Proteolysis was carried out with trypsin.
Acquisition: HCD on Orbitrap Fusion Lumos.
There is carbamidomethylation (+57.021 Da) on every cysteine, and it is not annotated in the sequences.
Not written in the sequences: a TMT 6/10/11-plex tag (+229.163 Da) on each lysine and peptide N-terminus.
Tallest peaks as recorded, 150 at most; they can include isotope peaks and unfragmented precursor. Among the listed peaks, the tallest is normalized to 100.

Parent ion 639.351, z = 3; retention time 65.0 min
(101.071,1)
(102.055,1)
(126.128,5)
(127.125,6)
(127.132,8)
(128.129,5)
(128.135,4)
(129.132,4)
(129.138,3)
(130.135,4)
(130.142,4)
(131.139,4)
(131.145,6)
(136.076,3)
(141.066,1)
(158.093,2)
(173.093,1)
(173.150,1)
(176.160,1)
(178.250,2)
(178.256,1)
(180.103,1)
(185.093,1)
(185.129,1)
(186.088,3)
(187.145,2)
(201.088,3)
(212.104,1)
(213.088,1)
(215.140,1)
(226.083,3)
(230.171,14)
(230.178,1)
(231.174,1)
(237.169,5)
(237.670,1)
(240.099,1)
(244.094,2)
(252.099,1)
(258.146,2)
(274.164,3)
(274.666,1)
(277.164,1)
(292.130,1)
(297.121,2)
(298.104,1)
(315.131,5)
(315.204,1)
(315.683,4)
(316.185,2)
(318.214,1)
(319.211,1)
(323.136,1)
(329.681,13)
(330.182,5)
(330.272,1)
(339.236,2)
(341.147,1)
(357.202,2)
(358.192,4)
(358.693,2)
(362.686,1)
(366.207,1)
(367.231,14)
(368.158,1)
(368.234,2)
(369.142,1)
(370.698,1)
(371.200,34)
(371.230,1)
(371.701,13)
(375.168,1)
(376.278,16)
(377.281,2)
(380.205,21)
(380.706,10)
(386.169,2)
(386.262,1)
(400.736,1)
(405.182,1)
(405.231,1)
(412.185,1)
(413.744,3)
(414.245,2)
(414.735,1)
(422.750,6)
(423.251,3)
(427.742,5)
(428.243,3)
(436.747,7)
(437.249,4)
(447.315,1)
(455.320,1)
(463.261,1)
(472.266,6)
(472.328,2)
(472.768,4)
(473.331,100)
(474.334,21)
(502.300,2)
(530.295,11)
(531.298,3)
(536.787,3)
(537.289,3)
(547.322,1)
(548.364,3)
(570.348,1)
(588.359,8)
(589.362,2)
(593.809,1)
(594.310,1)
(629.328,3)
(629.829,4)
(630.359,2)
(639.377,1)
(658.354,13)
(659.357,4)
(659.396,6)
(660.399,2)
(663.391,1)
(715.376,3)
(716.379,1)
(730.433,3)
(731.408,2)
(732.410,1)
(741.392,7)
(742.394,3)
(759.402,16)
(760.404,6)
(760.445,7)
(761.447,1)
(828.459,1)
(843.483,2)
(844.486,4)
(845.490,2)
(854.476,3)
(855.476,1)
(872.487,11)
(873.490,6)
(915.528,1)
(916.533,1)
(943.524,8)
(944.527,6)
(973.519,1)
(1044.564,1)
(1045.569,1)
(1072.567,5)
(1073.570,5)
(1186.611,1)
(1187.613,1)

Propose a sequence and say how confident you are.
{"HYQTLAENAADPK": "almost certain"}

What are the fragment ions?
376.278 is y1 | 473.331 is y2 | 237.169 is y2 2+ | 588.359 is y3 | 659.396 is y4 | 730.433 is y5 | 973.519 is y7 | 1044.564 is y8 | 367.231 is b1 | 530.295 is b2 | 658.354 is b3 | 329.681 is b3 2+ | 759.402 is b4 | 380.205 is b4 2+ | 872.487 is b5 | 436.747 is b5 2+ | 943.524 is b6 | 472.266 is b6 2+ | 1072.567 is b7 | 536.787 is b7 2+ | 1186.611 is b8 | 593.809 is b8 2+ | 629.328 is b9 2+ | 455.320 is y2-H2O | 570.348 is y3-H2O | 741.392 is b4-H2O | 371.200 is b4-H2O 2+ | 854.476 is b5-H2O | 427.742 is b5-H2O 2+ | 463.261 is b6-H2O 2+ | 339.236 is a1 | 502.300 is a2 | 630.359 is a3 | 731.408 is a4 | 844.486 is a5 | 915.528 is a6 | 158.093 is internal-NA-CO | 173.093 is internal-AE-CO | 185.093 is internal-DP-CO | 185.129 is internal-LA | 186.088 is internal-NA | 187.145 is internal-TL-CO | 201.088 is internal-AE | 213.088 is internal-DP | 215.140 is internal-TL | 226.083 is internal-EN-H2O | 244.094 is internal-EN | 292.130 is internal-YQ | 297.121 is internal-AEN-H2O | 315.131 is internal-AEN | 386.169 is internal-AENA | 101.071 is imm(Q) | 102.055 is imm(E) | 136.076 is imm(Y) | 230.171 is intact tag | 126.128 is reporter ion | 127.125 is reporter ion | 127.132 is reporter ion | 128.129 is reporter ion | 128.135 is reporter ion | 129.132 is reporter ion | 129.138 is reporter ion | 130.135 is reporter ion | 130.142 is reporter ion | 131.139 is reporter ion | 131.145 is reporter ion | 231.174 is intact tag isotope | 237.670 is y2 2+ isotope | 330.182 is b3 2+ isotope | 368.234 is b1 isotope | 371.701 is b4-H2O 2+ isotope | 377.281 is y1 isotope | 380.706 is b4 2+ isotope | 428.243 is b5-H2O 2+ isotope | 437.249 is b5 2+ isotope | 472.768 is b6 2+ isotope | 474.334 is y2 isotope | 531.298 is b2 isotope | 537.289 is b7 2+ isotope | 589.362 is y3 isotope | 594.310 is b8 2+ isotope | 629.829 is b9 2+ isotope | 659.357 is b3 isotope | 660.399 is y4 isotope | 732.410 is a4 isotope | 742.394 is b4-H2O isotope | 760.404 is b4 isotope | 845.490 is a5 isotope | 855.476 is b5-H2O isotope | 873.490 is b5 isotope | 916.533 is a6 isotope | 944.527 is b6 isotope | 1045.569 is y8 isotope | 1073.570 is b7 isotope | 1187.613 is b8 isotope

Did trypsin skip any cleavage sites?
None present.

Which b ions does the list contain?
b1, b2, b3, b4, b5, b6, b7, b8 and b9.